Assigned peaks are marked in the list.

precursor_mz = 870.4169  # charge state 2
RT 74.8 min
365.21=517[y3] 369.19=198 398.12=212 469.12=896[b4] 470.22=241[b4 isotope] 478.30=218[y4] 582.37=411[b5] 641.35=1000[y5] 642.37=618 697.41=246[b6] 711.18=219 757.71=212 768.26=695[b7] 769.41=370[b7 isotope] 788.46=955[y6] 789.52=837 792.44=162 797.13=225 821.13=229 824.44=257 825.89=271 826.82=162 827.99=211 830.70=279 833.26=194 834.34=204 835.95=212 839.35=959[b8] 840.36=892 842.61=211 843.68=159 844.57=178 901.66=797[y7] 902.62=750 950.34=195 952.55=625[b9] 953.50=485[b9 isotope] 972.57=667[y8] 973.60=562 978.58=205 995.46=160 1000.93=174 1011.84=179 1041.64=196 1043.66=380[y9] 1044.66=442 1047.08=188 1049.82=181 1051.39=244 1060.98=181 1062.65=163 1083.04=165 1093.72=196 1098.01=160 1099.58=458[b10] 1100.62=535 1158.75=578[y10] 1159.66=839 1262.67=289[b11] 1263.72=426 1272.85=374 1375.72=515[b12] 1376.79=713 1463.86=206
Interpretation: [Formyl]-NNDPLDAAIFYLAM[Oxidation]K, 85%; alternatively none of these, 15%
Error: -2.5 ppm
Explained intensity: 45%
Cleavages seen: 9 of 14
Residues the ladder does not order: N1-P4, A13-K15

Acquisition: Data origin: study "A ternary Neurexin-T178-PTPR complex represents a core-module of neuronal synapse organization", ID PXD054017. Organisms in this study: Mus musculus and Rattus norvegicus. Experimental condition: material: brain membrane fraction; genotype: NRX3 knockout; treatment: affinity purification with anti-NRX3; method: Orbitrap Elite, CID top10. Enzyme: trypsin. The fragmentation method was CID. The fragment scans are low resolution (about ±0.5 m/z).